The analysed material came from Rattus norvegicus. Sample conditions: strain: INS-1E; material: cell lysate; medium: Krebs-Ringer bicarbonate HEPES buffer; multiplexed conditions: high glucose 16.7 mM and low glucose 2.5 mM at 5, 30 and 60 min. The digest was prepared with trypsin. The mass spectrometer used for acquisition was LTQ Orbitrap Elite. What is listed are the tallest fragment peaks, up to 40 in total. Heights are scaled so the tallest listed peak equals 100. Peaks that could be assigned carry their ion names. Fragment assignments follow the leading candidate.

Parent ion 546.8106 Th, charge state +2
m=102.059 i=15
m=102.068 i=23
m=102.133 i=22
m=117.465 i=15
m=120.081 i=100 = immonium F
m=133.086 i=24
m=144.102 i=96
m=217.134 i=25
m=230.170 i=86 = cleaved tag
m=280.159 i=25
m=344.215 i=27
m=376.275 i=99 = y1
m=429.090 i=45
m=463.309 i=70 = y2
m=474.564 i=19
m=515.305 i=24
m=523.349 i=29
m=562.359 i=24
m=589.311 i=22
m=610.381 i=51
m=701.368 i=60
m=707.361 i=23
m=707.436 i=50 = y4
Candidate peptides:
* (ac)-ELTFPSK(tmt)	probable
* (ac)-ELTPFSK(tmt)	outside chance
These differ by one swap of neighbours.
Bond coverage: 3 of 6
Measured neutral mass: 1091.607 Da